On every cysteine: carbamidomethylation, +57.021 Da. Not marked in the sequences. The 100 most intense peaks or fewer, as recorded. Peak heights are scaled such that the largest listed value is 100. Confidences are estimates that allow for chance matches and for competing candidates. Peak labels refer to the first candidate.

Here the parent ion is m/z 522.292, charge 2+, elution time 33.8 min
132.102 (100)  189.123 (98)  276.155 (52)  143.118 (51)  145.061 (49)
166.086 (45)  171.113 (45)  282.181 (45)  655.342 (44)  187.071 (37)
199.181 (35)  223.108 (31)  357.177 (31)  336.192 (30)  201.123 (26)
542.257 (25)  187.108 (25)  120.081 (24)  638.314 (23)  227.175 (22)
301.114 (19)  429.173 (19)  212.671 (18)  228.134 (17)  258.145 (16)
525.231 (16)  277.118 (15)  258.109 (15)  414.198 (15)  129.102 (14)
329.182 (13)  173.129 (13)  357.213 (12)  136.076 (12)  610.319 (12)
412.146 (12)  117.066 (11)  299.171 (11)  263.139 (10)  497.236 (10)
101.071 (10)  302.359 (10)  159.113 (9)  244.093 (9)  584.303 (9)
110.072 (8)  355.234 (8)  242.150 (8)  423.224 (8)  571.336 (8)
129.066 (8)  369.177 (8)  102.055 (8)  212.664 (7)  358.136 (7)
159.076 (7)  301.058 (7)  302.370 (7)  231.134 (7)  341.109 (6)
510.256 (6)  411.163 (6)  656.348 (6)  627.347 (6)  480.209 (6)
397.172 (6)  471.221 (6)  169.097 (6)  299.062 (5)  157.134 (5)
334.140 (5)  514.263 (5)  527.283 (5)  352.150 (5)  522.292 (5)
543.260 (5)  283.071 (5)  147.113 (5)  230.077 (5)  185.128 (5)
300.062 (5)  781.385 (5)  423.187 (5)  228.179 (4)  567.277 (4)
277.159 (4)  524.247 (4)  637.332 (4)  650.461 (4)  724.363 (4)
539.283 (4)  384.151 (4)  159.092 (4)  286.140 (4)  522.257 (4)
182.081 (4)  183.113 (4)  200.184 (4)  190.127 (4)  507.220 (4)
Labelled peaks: y1 (132.102), y2 (189.123), y3 (276.155), b2 (227.175), b3 (355.234), b5 (584.303), b6 (655.342), y2-H2O (171.113), y3-H2O (258.145), b5-NH3 (567.277), b6-H2O (637.332), b6-NH3 (638.314), a2 (199.181), a6 (627.347), precursor++ (522.292), internal NAI (299.171), internal DNA (301.114), internal AISG (329.182), internal IQD (357.177), internal QDN (358.136), internal DNAI (414.198), internal QDNA (429.173), internal IQDN (471.221), immonium Q (101.071), y2 isotope (190.127), a2 isotope (200.184), b2 isotope (228.179), y3 isotope (277.159), b6 isotope (656.348)
Potential peptides:
1) IIQDNAISGL, 99%
Modified residues: none
Chemical formula: C45H78N12O16
Calculated monoisotopic mass: 1042.5659 Da
Protein match: DUF1189 domain-containing protein (JBJ86_13235, A0AAN5PJ16)
Residues: 191-200
Taxon: Legionella pneumophila
Measured neutral mass: 1042.569 Da
Peptide ends: one end was not made by the enzyme
Residues whose order the peaks leave open: D4-N5

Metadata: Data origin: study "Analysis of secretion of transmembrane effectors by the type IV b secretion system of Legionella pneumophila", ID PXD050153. Derived from Legionella pneumophila. Proteolysis: trypsin. Instrument = Q Exactive; fragmentation = HCD.